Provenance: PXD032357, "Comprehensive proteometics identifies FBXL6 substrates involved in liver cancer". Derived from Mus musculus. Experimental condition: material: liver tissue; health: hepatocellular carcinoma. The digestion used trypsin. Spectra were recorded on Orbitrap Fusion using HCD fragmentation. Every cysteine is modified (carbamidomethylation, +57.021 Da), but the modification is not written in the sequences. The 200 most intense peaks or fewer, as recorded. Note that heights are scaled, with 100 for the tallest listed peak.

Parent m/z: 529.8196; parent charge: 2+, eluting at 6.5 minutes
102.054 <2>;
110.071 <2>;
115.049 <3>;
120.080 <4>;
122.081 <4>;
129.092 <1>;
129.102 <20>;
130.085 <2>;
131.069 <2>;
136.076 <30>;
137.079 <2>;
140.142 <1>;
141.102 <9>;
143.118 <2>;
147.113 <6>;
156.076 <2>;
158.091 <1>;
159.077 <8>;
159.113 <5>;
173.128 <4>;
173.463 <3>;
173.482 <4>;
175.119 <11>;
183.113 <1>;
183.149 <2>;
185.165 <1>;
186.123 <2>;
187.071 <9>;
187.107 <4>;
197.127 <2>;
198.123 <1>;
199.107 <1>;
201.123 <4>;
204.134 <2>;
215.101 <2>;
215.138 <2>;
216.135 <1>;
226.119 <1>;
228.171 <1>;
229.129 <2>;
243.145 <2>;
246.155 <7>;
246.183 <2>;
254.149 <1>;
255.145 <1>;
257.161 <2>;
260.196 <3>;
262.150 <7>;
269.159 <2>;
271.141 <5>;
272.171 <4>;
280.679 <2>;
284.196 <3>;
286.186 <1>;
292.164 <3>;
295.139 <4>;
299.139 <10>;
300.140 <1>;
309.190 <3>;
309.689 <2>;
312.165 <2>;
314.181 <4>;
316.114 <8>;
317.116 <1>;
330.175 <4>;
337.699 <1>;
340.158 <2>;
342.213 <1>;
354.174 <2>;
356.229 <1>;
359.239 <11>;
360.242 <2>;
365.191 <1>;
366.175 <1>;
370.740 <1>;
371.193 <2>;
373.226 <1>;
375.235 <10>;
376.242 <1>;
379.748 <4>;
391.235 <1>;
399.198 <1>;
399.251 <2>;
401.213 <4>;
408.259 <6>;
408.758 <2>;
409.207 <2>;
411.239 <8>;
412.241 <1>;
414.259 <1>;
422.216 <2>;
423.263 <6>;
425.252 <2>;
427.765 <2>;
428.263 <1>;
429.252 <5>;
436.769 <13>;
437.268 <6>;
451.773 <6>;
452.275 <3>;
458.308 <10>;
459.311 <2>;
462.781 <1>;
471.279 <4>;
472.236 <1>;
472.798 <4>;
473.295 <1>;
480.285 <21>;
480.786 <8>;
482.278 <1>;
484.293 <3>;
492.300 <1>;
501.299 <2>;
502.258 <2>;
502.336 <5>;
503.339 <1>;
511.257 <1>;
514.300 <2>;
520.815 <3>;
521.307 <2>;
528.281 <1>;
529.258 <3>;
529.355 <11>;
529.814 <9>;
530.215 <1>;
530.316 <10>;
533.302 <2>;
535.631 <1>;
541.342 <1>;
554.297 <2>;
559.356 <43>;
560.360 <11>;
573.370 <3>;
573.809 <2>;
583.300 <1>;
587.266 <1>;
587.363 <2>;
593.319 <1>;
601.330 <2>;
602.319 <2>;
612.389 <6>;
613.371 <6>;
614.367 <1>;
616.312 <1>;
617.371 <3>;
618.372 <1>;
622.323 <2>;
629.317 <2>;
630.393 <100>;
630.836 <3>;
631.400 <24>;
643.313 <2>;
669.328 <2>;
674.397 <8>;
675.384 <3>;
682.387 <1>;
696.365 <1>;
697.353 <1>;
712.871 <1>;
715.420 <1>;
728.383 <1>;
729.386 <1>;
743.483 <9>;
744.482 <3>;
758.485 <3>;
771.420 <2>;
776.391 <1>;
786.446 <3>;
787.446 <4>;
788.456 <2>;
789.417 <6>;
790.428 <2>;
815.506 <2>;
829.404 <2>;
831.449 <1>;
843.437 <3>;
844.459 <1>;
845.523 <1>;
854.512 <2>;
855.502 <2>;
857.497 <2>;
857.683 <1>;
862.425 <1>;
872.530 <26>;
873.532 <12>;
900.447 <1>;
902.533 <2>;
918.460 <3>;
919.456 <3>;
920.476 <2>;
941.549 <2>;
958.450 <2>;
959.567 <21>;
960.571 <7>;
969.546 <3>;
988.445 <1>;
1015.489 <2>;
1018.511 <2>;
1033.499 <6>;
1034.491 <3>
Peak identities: 158.091 y1-NH3, 159.113 a2, 173.128 TV-CO internal, 175.119 y1, 183.113 TV-H2O internal, 187.107 b2, 201.123 TV internal, 229.129 y2-NH3, 246.155 y2, 284.196 VLA internal, 286.186 K(gg)A-CO internal, 292.164 b5-H2O 2+, 312.165 SK(gg)-H2O internal, 314.181 K(gg)A internal, 330.175 SK(gg) internal, 342.213 y3-NH3, 359.239 y3, 360.242 y3 M+1, 401.213 SK(gg)A internal, 411.239 b3-H2O, 412.241 b3-H2O M+1, 427.765 y7-H2O 2+, 428.263 y7-H2O 2+ M+1, 436.769 y7 2+, 437.268 y7 2+ M+1, 458.308 y4, 459.311 y4 M+1, 471.279 y8-H2O 2+, 480.285 y8 2+, 480.786 y8 2+ M+1, 514.300 K(gg)ATV internal, 520.815 prec-H2O 2+, 521.307 prec-NH3 2+, 541.342 y5-H2O, 559.356 y5, 560.360 y5 M+1, 601.330 b5, 613.371 y6-NH3, 630.393 y6, 631.400 y6 M+1, 682.387 b6-H2O, 854.512 y7-H2O, 855.502 y7-NH3, 872.530 y7, 873.532 y7 M+1, 941.549 y8-H2O, 959.567 y8, 960.571 y8 M+1
Best candidate: VSK(gg)ATVLAR
Probability correct: 99%
Modified residues: a diglycine remnant of ubiquitin on K3
Formula: C45H83N15O14
Calculated monoisotopic mass: 1057.6244 Da
Matched intensity: 48%
Bonds covered: 8 of 8
Neutral mass: 1057.625 Da